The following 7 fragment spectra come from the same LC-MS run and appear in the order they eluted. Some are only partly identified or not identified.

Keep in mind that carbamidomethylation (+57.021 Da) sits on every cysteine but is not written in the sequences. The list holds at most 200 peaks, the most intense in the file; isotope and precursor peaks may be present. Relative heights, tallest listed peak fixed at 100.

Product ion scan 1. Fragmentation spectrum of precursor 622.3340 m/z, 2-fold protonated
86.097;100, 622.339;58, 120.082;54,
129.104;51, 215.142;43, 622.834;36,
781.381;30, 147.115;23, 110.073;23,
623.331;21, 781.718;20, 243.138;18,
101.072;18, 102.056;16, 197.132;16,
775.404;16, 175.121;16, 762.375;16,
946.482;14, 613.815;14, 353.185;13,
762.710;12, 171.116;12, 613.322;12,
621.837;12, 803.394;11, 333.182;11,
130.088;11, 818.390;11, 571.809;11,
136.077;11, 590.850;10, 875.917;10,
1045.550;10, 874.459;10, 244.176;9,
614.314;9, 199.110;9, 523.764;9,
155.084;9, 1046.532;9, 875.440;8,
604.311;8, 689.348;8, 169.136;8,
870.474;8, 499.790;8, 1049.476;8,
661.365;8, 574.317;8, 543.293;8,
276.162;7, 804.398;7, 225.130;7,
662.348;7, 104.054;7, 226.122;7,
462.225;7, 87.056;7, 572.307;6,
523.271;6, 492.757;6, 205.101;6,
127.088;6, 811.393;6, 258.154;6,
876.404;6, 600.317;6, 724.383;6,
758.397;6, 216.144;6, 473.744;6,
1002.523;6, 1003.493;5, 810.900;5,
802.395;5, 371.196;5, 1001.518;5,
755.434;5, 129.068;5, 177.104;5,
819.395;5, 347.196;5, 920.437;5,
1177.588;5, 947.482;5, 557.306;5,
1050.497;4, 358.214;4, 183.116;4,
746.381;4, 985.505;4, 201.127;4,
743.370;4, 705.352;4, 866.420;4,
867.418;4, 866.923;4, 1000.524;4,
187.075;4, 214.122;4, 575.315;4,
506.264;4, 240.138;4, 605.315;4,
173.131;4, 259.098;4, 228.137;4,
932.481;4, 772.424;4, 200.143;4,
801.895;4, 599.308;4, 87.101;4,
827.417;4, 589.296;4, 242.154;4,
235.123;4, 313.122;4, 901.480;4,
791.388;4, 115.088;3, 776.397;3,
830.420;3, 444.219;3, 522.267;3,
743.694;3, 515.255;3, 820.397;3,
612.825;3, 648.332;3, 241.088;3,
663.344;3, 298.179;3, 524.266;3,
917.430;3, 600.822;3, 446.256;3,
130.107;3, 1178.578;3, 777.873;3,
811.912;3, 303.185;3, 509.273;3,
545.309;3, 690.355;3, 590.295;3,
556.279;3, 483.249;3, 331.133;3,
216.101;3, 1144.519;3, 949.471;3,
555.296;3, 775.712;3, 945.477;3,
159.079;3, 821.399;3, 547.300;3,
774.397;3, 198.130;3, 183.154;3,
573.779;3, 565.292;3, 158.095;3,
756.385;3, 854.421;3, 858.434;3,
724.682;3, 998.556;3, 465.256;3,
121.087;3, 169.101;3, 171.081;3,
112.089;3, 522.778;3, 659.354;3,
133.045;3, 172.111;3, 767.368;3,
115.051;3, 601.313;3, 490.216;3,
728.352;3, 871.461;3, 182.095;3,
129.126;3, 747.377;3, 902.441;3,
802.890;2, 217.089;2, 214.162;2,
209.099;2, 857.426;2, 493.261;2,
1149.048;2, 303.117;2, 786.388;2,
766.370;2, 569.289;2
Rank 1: TPVKEDWNVR
How sure: good, 90%
Precursor mass error: +14.3 ppm | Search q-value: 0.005 | Organism: Homo sapiens
Annotation:
m/z 175.121: y(1)
m/z 574.317: y(4)
m/z 689.348: y(5)
m/z 818.390: y(6)
m/z 946.482: y(7)
m/z 473.744: y(7)++
m/z 1045.550: y(8)
m/z 523.271: y(8)++
m/z 571.809: y(9)++
m/z 199.110: b(2)
m/z 298.179: b(3)
m/z 158.095: y(1)-NH3
m/z 171.116: a(2)
m/z 613.322: precursor-H2O++
m/z 613.815: precursor-NH3++
m/z 87.056: imm N
m/z 102.056: imm E
m/z 112.089: imm R-NH3
m/z 572.307: y(9)++ isotope
m/z 614.314: precursor-NH3++ isotope
m/z 690.355: y(5) isotope
m/z 819.395: y(6) isotope
m/z 820.397: y(6) 2nd isotope
m/z 821.399: y(6) 3rd isotope
m/z 947.482: y(7) isotope

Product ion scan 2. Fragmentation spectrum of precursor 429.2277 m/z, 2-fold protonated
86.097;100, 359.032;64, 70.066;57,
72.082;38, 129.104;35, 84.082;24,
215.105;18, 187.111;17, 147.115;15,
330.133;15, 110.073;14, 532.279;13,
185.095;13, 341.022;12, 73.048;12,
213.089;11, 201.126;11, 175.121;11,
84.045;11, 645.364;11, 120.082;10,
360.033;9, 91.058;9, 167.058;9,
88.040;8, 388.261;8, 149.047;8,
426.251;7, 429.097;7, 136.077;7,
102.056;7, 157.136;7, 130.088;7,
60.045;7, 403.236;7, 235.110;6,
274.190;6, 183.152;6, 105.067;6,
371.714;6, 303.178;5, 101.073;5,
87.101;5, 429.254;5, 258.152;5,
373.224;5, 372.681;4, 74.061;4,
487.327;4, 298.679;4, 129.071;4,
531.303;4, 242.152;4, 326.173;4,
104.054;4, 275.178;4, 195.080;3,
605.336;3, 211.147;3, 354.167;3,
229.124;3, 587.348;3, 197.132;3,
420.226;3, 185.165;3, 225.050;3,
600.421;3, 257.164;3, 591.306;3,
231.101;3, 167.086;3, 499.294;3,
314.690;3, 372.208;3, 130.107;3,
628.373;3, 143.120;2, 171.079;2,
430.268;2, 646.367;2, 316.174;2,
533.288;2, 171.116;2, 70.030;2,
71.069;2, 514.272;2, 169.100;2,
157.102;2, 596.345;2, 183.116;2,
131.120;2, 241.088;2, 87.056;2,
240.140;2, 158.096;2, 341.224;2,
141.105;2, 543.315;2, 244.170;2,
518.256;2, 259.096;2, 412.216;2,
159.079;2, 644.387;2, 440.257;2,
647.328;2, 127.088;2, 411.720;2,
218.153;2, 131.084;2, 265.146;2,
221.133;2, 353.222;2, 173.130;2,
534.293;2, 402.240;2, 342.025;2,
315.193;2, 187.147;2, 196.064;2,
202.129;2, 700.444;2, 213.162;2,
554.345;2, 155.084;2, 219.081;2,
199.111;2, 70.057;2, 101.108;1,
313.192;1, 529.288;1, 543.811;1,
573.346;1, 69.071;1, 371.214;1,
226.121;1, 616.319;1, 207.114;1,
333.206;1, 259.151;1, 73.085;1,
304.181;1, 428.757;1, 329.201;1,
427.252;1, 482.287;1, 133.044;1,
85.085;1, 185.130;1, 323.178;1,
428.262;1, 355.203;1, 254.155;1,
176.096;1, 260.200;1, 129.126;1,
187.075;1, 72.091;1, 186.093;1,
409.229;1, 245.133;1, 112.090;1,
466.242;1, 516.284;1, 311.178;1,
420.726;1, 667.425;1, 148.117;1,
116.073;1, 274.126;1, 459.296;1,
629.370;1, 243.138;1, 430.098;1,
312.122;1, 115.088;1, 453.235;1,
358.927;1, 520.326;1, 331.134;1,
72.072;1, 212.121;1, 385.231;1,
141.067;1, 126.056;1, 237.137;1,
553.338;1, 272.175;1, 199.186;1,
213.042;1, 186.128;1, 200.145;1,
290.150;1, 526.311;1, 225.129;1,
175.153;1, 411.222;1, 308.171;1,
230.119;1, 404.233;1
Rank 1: DPLEEVR
How sure: good, 85%
Could also be: none of these [speculative, 15%]
Precursor mass error: +13.7 ppm | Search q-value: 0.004 | Organism: Homo sapiens
Annotation:
m/z 175.121: y(1)
m/z 274.190: y(2)
m/z 403.236: y(3)
m/z 532.279: y(4)
m/z 645.364: y(5)
m/z 371.714: y(6)++
m/z 213.089: b(2)
m/z 326.173: b(3)
m/z 158.096: y(1)-NH3
m/z 257.164: y(2)-NH3
m/z 514.272: y(4)-H2O
m/z 195.080: b(2)-H2O
m/z 88.040: a(1)
m/z 185.095: a(2)
m/z 420.226: precursor-H2O++
m/z 70.066: imm P
m/z 72.082: imm V
m/z 84.045: imm E-H2O
m/z 86.097: imm L/I
m/z 102.056: imm E
m/z 71.069: imm P isotope
m/z 73.085: imm V isotope
m/z 87.101: imm L/I isotope
m/z 420.726: precursor-H2O++ isotope
m/z 646.367: y(5) isotope

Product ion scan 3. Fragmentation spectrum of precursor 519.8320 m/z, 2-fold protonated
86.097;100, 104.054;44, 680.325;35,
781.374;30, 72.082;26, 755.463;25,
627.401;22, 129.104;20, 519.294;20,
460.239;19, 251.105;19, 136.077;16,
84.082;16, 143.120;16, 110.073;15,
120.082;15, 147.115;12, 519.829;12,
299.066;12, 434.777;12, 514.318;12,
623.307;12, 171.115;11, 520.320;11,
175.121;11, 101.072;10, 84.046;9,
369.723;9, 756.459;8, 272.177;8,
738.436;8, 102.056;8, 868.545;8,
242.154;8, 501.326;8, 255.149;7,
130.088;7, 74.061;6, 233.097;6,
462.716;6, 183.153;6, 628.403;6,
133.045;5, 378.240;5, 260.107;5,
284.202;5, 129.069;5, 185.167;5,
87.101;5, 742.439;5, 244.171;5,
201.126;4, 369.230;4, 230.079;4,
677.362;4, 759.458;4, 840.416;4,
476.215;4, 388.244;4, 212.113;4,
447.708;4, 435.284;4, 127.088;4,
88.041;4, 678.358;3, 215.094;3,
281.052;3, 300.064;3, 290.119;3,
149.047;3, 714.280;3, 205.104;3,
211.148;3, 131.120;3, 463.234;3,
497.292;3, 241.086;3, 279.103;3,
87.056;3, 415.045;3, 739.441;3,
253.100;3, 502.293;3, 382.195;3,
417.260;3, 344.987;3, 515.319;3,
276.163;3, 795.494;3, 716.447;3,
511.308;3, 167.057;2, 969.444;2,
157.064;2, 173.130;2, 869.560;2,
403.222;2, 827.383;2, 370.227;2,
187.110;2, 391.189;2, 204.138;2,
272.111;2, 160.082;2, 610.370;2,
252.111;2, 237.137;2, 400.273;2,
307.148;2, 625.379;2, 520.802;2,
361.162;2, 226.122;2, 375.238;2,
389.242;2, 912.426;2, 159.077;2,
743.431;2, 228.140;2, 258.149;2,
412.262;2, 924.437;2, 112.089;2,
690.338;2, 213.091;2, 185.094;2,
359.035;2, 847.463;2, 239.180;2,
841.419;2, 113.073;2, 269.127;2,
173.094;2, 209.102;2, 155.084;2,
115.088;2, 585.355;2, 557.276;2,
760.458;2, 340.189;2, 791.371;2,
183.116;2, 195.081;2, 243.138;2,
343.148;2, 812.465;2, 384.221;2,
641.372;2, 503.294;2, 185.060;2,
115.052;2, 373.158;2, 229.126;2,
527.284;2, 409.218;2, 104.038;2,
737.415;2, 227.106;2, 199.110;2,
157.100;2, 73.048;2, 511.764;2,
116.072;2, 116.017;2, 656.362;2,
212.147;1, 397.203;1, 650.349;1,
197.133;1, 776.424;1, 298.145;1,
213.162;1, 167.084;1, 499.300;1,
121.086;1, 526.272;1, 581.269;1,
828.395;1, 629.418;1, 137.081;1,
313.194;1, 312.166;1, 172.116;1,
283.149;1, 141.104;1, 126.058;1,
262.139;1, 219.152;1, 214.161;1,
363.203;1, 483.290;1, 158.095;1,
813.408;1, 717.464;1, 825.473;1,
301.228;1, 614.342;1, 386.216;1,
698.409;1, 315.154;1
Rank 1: GLIQLNRPK
How sure: firm, 99%
Precursor mass error: +14.3 ppm | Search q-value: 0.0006 | Organism: Homo sapiens
Annotation:
m/z 147.115: y(1)
m/z 244.171: y(2)
m/z 400.273: y(3)
m/z 514.318: y(4)
m/z 627.401: y(5)
m/z 755.463: y(6)
m/z 378.240: y(6)++
m/z 868.545: y(7)
m/z 434.777: y(7)++
m/z 171.115: b(2)
m/z 284.202: b(3)
m/z 412.262: b(4)
m/z 795.494: b(7)
m/z 129.104: y(1)-H2O
m/z 130.088: y(1)-NH3
m/z 497.292: y(4)-NH3
m/z 610.370: y(5)-NH3
m/z 738.436: y(6)-NH3
m/z 369.723: y(6)-NH3++
m/z 389.242: b(7)-H2O++
m/z 143.120: a(2)
m/z 519.829: precursor++
m/z 84.046: imm Q-NH3
m/z 84.082: imm K-NH3
m/z 86.097: imm L/I
m/z 87.056: imm N
m/z 101.072: imm Q
m/z 112.089: imm R-NH3
m/z 87.101: imm L/I isotope
m/z 172.116: b(2) isotope
m/z 370.227: y(6)-NH3++ isotope
m/z 515.319: y(4) isotope
m/z 628.403: y(5) isotope
m/z 739.441: y(6)-NH3 isotope

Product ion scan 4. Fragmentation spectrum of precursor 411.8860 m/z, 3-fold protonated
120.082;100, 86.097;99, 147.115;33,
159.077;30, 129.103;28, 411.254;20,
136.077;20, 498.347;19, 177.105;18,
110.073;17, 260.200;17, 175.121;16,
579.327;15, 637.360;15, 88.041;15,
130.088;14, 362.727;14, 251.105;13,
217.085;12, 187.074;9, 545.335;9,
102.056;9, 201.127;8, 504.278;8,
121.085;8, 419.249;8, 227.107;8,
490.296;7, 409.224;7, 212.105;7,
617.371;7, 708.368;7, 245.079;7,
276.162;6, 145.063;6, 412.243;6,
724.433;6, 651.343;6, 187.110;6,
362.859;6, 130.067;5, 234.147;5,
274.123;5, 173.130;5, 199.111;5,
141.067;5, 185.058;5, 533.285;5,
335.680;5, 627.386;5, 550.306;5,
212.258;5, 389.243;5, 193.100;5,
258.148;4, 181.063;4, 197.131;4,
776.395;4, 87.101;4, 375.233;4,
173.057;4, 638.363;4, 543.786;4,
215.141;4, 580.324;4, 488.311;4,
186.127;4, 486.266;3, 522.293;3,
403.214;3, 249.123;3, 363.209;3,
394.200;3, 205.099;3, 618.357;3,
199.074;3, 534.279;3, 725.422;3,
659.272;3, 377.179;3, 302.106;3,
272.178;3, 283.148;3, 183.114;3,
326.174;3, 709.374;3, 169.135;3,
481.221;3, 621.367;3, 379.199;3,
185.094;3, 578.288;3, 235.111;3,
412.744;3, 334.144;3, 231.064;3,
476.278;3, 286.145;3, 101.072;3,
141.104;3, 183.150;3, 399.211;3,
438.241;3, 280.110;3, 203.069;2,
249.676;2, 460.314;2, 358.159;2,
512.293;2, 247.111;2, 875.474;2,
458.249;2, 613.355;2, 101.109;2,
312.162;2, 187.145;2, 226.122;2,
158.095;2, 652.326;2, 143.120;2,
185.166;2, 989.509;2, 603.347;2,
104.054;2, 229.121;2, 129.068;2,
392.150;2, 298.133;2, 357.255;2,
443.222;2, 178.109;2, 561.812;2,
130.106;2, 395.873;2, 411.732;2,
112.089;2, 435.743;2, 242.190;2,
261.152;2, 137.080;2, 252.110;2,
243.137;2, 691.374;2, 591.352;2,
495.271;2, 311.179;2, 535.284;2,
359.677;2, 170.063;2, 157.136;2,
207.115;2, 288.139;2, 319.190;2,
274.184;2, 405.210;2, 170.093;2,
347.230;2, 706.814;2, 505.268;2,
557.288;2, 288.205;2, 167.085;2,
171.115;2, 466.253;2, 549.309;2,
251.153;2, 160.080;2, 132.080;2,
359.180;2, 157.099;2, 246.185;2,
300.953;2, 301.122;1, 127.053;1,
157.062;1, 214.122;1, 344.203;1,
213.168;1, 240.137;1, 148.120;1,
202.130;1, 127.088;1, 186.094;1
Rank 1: FPNVYHELSK
How sure: fair, 70%
Could also be: none of these [speculative, 30%]
Annotation:
m/z 147.115: y(1)
m/z 234.147: y(2)
m/z 347.230: y(3)
m/z 476.278: y(4)
m/z 776.395: y(6)
m/z 875.474: y(7)
m/z 438.241: y(7)++
m/z 989.509: y(8)
m/z 543.786: y(9)++
m/z 362.859: y(9)+++
m/z 359.180: b(3)
m/z 458.249: b(4)
m/z 129.103: y(1)-H2O
m/z 130.088: y(1)-NH3
m/z 86.097: imm L/I
m/z 101.109: imm K
m/z 102.056: imm E
m/z 110.073: imm H
m/z 120.082: imm F
m/z 136.077: imm Y
m/z 87.101: imm L/I isotope
m/z 121.085: imm F isotope
m/z 130.106: y(1)-H2O isotope
m/z 137.080: imm Y isotope
m/z 148.120: y(1) isotope

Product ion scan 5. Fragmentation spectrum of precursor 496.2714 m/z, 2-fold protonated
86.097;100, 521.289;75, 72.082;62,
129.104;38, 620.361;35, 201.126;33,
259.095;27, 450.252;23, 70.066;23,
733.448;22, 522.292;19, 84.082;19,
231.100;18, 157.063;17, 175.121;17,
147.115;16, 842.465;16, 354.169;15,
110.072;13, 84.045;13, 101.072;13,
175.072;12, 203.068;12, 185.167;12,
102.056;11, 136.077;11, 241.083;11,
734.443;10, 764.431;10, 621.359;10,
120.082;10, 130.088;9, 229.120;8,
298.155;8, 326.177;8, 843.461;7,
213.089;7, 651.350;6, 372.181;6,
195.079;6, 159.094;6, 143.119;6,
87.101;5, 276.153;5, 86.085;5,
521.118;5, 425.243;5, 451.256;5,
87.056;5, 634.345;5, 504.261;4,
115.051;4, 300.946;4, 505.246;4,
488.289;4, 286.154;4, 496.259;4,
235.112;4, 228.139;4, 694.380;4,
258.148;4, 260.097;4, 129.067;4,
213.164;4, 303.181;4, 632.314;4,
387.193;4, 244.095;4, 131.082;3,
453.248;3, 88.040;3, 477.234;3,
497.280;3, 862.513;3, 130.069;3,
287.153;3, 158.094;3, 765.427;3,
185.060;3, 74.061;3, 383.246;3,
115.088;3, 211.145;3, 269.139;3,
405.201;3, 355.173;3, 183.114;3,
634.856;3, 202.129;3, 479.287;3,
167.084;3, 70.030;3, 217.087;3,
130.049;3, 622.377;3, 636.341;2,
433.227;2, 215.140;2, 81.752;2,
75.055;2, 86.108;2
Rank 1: EELVAFQR
How sure: firm, 99%
Precursor mass error: +14.9 ppm | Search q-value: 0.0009 | Organism: Homo sapiens
Annotation:
m/z 175.121: y(1)
m/z 303.181: y(2)
m/z 450.252: y(3)
m/z 521.289: y(4)
m/z 620.361: y(5)
m/z 733.448: y(6)
m/z 259.095: b(2)
m/z 372.181: b(3)
m/z 158.094: y(1)-NH3
m/z 286.154: y(2)-NH3
m/z 433.227: y(3)-NH3
m/z 504.261: y(4)-NH3
m/z 241.083: b(2)-H2O
m/z 354.169: b(3)-H2O
m/z 102.056: a(1)
m/z 231.100: a(2)
m/z 185.167: int. LV-CO
m/z 213.164: int. LV
m/z 72.082: imm V
m/z 84.045: imm E-H2O
m/z 86.097: imm L/I
m/z 101.072: imm Q
m/z 120.082: imm F
m/z 87.101: imm L/I isotope
m/z 260.097: b(2) isotope
m/z 355.173: b(3)-H2O isotope
m/z 451.256: y(3) isotope
m/z 522.292: y(4) isotope
m/z 621.359: y(5) isotope

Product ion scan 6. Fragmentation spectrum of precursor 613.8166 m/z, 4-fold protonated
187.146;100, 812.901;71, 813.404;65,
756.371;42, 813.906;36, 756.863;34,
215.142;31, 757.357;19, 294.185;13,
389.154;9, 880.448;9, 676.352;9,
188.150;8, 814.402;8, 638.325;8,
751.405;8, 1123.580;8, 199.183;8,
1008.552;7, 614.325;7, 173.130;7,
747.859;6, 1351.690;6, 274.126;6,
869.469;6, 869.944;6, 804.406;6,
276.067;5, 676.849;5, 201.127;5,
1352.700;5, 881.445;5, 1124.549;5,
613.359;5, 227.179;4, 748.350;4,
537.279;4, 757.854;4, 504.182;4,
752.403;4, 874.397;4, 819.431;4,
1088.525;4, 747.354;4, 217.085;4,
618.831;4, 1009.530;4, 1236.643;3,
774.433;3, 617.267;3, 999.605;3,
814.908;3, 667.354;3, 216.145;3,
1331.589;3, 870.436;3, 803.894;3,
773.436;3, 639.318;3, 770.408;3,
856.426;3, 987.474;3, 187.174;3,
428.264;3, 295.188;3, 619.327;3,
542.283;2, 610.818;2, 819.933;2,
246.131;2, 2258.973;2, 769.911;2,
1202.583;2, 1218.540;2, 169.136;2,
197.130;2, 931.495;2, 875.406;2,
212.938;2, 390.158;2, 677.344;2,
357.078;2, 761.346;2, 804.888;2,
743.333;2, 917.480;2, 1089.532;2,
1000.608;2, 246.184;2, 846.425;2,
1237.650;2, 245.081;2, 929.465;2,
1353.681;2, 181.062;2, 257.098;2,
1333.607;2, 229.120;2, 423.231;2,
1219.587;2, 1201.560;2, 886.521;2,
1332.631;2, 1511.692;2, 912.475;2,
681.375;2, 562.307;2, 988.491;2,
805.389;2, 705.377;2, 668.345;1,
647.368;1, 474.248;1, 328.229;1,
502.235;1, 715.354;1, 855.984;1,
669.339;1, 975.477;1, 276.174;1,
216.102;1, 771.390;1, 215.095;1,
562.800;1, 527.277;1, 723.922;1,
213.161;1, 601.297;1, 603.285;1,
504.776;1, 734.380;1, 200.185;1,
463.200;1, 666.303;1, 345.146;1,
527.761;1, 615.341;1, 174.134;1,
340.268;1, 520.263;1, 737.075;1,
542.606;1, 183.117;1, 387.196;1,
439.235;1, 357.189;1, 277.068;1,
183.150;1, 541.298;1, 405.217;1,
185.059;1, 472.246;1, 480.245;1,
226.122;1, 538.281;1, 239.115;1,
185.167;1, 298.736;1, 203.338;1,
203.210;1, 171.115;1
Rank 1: ESENSAQKLMHLVVESFPSYR via the M+1 peak
How sure: tentative, 40%
Could also be: none of these [tentative, 60%]
Annotation:
m/z 669.339: y(5)
m/z 756.371: y(6)
m/z 542.283: y(9)++
m/z 667.354: y(11)++
m/z 917.480: y(15)++
m/z 527.277: y(18)++++
m/z 217.085: b(2)
m/z 874.397: b(8)
m/z 987.474: b(9)
m/z 734.380: b(13)++
m/z 676.352: b(18)+++
m/z 875.406: b(8) isotope

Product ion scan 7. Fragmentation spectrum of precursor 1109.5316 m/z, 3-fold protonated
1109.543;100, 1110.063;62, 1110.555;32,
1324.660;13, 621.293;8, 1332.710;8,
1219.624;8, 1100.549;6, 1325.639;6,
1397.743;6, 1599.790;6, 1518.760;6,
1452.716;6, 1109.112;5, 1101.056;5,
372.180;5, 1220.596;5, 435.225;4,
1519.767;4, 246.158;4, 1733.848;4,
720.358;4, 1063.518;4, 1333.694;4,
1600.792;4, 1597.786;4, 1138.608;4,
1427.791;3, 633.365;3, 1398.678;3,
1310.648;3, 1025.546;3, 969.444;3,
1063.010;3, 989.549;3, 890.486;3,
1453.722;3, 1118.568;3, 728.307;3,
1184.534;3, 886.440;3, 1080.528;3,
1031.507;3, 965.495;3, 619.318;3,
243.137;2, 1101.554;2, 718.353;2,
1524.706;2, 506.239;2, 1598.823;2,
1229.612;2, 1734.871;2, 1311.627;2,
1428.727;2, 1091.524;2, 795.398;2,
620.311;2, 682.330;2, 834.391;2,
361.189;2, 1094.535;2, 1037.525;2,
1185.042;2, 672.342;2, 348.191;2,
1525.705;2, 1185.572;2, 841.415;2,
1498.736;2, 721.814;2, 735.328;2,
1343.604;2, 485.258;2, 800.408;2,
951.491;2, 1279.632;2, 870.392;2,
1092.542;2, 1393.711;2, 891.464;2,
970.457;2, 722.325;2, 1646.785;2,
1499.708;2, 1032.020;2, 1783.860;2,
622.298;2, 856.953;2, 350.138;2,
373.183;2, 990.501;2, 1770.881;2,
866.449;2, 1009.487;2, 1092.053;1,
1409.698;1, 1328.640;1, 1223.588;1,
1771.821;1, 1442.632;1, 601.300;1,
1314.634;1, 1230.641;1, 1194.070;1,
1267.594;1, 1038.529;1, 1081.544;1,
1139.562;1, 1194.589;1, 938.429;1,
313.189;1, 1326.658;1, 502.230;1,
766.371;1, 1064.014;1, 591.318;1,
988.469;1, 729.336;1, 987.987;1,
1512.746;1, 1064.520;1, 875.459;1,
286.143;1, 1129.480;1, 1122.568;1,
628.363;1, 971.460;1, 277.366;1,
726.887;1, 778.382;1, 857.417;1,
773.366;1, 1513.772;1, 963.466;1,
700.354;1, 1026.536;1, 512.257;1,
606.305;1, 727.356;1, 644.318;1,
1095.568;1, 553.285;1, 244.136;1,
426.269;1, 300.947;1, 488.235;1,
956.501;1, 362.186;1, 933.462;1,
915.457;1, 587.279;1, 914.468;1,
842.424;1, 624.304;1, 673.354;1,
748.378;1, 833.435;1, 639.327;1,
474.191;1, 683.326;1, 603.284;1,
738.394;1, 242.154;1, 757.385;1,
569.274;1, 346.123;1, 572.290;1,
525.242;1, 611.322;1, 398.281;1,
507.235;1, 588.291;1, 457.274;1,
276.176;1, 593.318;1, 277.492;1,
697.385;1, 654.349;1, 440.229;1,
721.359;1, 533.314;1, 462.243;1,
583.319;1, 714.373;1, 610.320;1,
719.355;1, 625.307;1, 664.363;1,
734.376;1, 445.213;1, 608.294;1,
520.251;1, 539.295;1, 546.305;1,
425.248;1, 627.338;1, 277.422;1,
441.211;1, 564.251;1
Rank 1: HLSDSVCAVCGQQIFVDVSEEGIIENTYR via the M+1 peak
How sure: fair, 70%
Could also be: HLSDSVCAVCGQQ[Deamidated]IFVDVSEEGIIENTYR [speculative, 5%]; none of these [speculative, 25%]
Either deamidation, or the instrument picked a heavier isotope.
Annotation, assuming the first:
m/z 795.398: y(6)
m/z 965.495: y(8)
m/z 1094.535: y(9)
m/z 1223.588: y(10)
m/z 1310.648: y(11)
m/z 1409.698: y(12)
m/z 1524.706: y(13)
m/z 1770.881: y(15)
m/z 870.392: b(8)
m/z 969.444: b(9)
m/z 1129.480: b(10)
m/z 1442.632: b(13)
m/z 721.814: b(13)++
m/z 778.382: y(6)-NH3
m/z 890.486: y(7)-H2O
m/z 891.464: y(7)-NH3
m/z 603.284: y(10)-H2O++
m/z 933.462: y(16)-H2O++
m/z 621.293: b(6)-H2O
m/z 1783.860: b(16)-H2O
m/z 622.298: b(6)-H2O isotope
m/z 1525.705: y(13) isotope

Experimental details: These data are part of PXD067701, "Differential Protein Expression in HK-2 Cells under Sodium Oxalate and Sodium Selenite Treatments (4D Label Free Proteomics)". Organism(s): Homo sapiens. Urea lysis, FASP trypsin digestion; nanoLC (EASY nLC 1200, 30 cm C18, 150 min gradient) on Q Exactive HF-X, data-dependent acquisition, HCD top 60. Recorded for this sample: strain: HK-2; material: cells; treatment: sodium oxalate. The proteins had been digested by trypsin. Ions fragmented via HCD.